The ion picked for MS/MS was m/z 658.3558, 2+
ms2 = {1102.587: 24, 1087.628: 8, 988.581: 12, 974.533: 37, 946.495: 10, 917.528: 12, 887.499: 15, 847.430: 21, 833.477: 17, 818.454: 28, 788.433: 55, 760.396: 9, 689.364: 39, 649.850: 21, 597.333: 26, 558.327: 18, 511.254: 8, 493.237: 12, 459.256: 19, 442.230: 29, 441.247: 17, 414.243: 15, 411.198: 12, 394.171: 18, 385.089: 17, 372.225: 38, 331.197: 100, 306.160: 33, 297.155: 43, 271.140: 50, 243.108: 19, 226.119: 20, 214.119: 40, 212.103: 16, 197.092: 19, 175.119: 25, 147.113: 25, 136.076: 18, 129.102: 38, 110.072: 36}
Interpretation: VNGASVVMVQPSK
Match confidence: 99%
Explained intensity: 57% | Organism: Mus musculus | Neutral mass: 1314.697 Da
Peaks accounted for: y3+ 331.197, y7+ 788.433, b3+ 271.140, b2+ 214.119, y6+ 689.364, y1-H2O+ 129.102, y9+ 974.533, y4-NH3+ 442.230, y1+ 147.113, y11+ 1102.587, int. QP 226.119, int. NGA 243.108, y4+ 459.256, b2-NH3+ 197.092, y5+ 558.327, y4-H2O+ 441.247, y8+ 887.499, b5-H2O+ 411.198, b6-NH3+ 511.254
Likely co-fragmented peptide: QELVSYPQPQK (2+), giving y3+ 372.225, y5+ 597.333, y6+ 760.396, y7+ 847.430, y8+ 946.495

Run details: In terms of species, the sample is from Mus musculus. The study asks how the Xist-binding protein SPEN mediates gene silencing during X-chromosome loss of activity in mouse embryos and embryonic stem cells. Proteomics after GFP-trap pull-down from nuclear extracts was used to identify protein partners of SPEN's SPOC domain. Protease for the digest: trypsin. Instrument and fragmentation method: Q Exactive HF-X, HCD.